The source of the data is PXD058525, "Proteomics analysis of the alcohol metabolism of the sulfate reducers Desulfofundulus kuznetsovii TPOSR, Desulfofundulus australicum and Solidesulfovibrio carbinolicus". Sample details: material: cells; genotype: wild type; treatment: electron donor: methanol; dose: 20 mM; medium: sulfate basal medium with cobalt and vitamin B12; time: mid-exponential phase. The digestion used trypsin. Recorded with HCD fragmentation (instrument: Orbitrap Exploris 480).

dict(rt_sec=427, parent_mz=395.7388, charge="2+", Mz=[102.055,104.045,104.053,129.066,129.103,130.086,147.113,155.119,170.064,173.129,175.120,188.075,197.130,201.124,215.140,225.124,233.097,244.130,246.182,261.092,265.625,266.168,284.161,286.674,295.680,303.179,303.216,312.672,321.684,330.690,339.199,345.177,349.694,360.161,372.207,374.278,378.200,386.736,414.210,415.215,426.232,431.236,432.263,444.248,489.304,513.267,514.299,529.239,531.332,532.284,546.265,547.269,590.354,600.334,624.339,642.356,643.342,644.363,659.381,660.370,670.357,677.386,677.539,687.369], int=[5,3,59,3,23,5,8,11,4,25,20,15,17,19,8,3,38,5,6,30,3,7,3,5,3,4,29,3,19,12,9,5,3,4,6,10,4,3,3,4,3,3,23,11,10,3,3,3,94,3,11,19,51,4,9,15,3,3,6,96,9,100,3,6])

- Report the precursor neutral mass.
  Neutral mass: 789.463 Da; formula: (m/z − 1.00728) × 2.

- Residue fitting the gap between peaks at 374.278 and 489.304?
  The interval measures 115.026 and matches aspartate (D), residue mass 115.027.

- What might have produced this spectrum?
  LSTDKVK (prob. 99%)

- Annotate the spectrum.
  y1-H2O = 129.103, y1-NH3 = 130.086, y1 = 147.113, a2 = 173.129, b2 = 201.124, y2 = 246.182, b3-H2O = 284.161, y5-H2O²⁺ = 286.674, y5²⁺ = 295.680, y6²⁺ = 339.199, internal TDK = 345.177, y3 = 374.278, precursor-H2O²⁺ = 386.736, internal TDKV = 444.248, y4 = 489.304, y5 = 590.354, b6 = 644.363, y6-H2O = 659.381, y6 = 677.386